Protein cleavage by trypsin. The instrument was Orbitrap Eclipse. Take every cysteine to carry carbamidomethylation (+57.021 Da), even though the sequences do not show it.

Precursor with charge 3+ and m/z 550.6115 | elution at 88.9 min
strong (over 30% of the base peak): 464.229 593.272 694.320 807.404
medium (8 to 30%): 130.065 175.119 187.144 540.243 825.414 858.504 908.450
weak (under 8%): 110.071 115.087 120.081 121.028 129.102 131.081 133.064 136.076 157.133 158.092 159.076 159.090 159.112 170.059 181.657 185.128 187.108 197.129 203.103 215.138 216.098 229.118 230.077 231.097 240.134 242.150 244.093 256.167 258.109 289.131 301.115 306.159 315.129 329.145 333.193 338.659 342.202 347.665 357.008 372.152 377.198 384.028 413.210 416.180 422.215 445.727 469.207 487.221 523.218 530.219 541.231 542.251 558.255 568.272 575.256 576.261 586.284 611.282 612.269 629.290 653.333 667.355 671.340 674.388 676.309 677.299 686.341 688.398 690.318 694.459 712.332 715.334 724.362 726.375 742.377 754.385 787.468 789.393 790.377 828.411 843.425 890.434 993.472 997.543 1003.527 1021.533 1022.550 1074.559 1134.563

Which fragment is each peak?
175.119: y1 +R, 306.159: y2 +M, 377.198: y3 +A, 464.229: y4 +S, 593.272: y5 +E, 694.320: y6 +T, 347.665: y6^2+, 807.404: y7 +I, 908.450: y8 +T, 1021.533: y9 +L, 159.076: b2 +AS, 487.221: b5 +VND, 558.255: b6 +A, 629.290: b7 +A, 742.377: b8 +L, 843.425: b9 +T, 158.092: y1-NH3, 289.131: y2-NH3, 575.256: y5-H2O, 676.309: y6-H2O, 677.299: y6-NH3, 338.659: y6-H2O^2+, 789.393: y7-H2O, 790.377: y7-NH3, 890.434: y8-H2O, 445.727: y8-H2O^2+, 1003.527: y9-H2O, 1074.559: y10-H2O, 240.134: b3-H2O, 469.207: b5-H2O, 540.243: b6-H2O, 541.231: b6-NH3, 611.282: b7-H2O, 612.269: b7-NH3, 724.362: b8-H2O, 825.414: b9-H2O, 131.081: a2, 157.133: internal AL-CO, 159.112: internal SV-CO, 185.128: internal AL, 187.108: internal SV, 187.144: internal LT-CO, 197.129: internal LT-H2O, 203.103: internal TE-CO, 215.138: internal LT, 230.077: internal ND, 231.097: internal TE, 256.167: internal AAL, 258.109: internal DAA, 301.115: internal NDA, 329.145: internal VND, 372.152: internal NDAA, 416.180: internal SVND

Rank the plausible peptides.
ASVNDAALTITESAMR - secure

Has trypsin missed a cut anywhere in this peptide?
Zero.

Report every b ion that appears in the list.
b2, b5, b6, b7, b8 and b9.